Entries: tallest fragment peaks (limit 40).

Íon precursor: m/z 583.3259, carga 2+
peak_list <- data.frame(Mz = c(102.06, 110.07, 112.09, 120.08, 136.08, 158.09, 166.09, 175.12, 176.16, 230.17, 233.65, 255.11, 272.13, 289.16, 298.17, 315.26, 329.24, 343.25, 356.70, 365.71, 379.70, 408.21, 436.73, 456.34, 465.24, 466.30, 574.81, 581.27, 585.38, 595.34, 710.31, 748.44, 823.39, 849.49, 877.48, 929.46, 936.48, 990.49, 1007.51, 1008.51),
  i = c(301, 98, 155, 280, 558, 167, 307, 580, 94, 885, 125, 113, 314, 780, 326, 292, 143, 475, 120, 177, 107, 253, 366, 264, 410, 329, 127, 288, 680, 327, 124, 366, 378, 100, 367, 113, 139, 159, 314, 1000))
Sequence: [+229.1629]-IIEYENR
Confidence: firm
Modifications: a TMT 6/10/11-plex tag on the N-terminus
Calculated monoisotopic mass: 1164.6342 Da
Error: +2.6 ppm
Bond coverage: 6 of 6
Measured neutral mass: 1164.637 Da
Residues whose order the peaks leave open: none
Assigned peaks:
| m/z | ion |
|---|---|
| 175.12 | y1 |
| 289.16 | y2 |
| 581.27 | y4 |
| 710.31 | y5 |
| 823.39 | y6 |
| 343.25 | b1 |
| 456.34 | b2 |
| 585.38 | b3 |
| 748.44 | b4 |
| 877.48 | b5 |
| 158.09 | y1-NH3 |
| 272.13 | y2-NH3 |
| 315.26 | a1 |
| 849.49 | a5 |
| 574.81 | p-NH3²⁺ |
| 102.06 | E immonium |
| 112.09 | R-NH3 immonium |
| 136.08 | Y immonium |
| 230.17 | tag ion |

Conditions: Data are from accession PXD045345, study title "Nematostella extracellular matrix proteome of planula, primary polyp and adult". The sample under study is from Nematostella vectensis. The sample: material: decellularized mesoglea (extracellular matrix). The peptides result from digestion with trypsin. Instrument = Q Exactive.